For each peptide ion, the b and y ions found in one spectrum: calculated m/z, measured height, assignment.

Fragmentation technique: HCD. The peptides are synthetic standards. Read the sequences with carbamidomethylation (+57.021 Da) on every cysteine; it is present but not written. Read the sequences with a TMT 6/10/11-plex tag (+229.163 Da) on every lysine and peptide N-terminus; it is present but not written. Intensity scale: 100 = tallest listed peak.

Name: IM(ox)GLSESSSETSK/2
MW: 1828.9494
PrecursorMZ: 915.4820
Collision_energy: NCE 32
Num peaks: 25
343.254 100 b1
376.276 49 y1
463.308 43 y2
490.290 22 b2
547.311 16 b3
564.355 57 y3
660.395 19 b4
693.398 19 y4
744.358 1 y12++
747.427 10 b5
780.430 27 y5
867.462 32 y6
876.470 18 b6
954.494 51 y7
963.502 8 b7
1050.534 5 b8
1083.537 25 y8
1137.566 4 b9
1170.569 51 y9
1266.609 11 b10
1283.653 9 y10
1340.674 32 y11
1367.656 5 b11
1454.688 4 b12
1487.710 13 y12

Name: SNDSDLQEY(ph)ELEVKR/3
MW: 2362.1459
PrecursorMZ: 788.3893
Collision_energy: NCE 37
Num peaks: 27
175.119 59 y1
266.692 11 y2++
316.226 35 y3++
317.202 17 b1
380.748 12 y4++
431.245 10 b2
437.290 32 y5++
501.811 6 y6++
532.377 7 y2
546.272 67 b3
623.326 16 y7++
631.445 9 y3
633.304 9 b4
687.847 4 y8++
748.331 100 b5
760.488 10 y4
808.418 24 y10++
861.415 30 b6
873.572 8 y5
909.448 12 y12++
989.474 15 b7
1002.615 5 y6
1095.024 14 b14++
1118.516 12 b8
1245.644 3 y7
1374.687 3 y8
1490.589 2 b10

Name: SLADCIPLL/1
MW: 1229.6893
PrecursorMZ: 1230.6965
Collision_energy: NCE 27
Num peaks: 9
317.202 2 b1
342.239 3 y3
430.286 4 b2
501.323 6 b3
616.350 25 b4
776.381 40 b5
889.465 100 b6
986.518 3 b7
1099.602 10 b8

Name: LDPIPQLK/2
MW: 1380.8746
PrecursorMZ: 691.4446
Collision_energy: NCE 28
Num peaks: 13
343.254 13 b1
357.739 2 y4++
376.276 9 y1
458.281 100 b2
489.360 3 y2
520.321 1 y7++
555.334 3 b3
668.418 23 b4
714.471 40 y4
893.529 2 b6
924.608 61 y6
1006.613 2 b7
1039.635 7 y7

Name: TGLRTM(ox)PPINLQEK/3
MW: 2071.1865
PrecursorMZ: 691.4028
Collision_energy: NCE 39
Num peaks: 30
253.163 2 y2++
317.192 3 y3++
329.216 29 b4++
331.218 13 b1
373.734 1 y4++
376.276 100 y1
379.740 20 b5++
388.239 14 b2
453.257 15 b6++
501.323 26 b3
501.784 9 b7++
505.318 76 y2
535.824 5 y7++
550.310 4 b8++
584.350 41 y8++
606.852 6 b9++
633.377 66 y3
657.424 5 b4
663.874 17 b10++
720.416 3 b11++
746.461 27 y4
758.472 4 b5
784.445 2 b12++
848.966 2 b13++
860.504 33 y5
871.495 6 y13++
905.508 5 b6
973.588 5 y6
1070.641 11 y7
1167.693 14 y8